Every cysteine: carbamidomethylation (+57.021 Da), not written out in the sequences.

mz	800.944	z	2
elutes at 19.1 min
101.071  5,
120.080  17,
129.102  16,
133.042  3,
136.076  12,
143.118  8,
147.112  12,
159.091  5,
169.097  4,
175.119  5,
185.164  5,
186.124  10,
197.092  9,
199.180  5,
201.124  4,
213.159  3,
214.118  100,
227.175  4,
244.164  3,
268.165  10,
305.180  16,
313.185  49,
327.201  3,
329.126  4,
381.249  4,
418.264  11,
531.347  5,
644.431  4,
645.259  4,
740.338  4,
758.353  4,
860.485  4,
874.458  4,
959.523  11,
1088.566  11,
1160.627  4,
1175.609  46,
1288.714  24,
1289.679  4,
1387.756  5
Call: VNVLSEDEALLLSAK
Confidence: 0.99
Modifications: none
Formula: C70H121N17O25
Calculated monoisotopic mass: 1599.8720 Da
Explained intensity: 67%
Bonds covered: 8 of 14
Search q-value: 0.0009
Protein match: Major vault protein beta (mvpB, P54659)
Protein positions: 332-346
Taxon: Dictyostelium discoideum
Order not shown by the fragments: V1-N2, S5-A9, S13-A14
Annotated peaks: 147.112 is y1, 305.180 is y3, 418.264 is y4, 531.347 is y5, 644.431 is y6, 1175.609 is y11, 1387.756 is y13, 214.118 is b2, 313.185 is b3, 129.102 is y1-H2O, 201.124 is y2-NH3, 197.092 is b2-NH3, 740.338 is b7-NH3, 186.124 is a2, 185.164 is int(VL-CO), 199.180 is int(LL-CO), 213.159 is int(VL), 227.175 is int(LL), 327.201 is int(NVL)

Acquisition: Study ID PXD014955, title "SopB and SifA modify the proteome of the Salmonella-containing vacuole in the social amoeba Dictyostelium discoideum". Species listed for the study: Dictyostelium discoideum and Salmonella enterica subsp. enterica serovar Typhimurium str. 14028S. Experimental condition: fraction: gel slice 3. The digest was prepared with trypsin. The peptide ions were fragmented by HCD; the mass spectrometer was Q Exactive.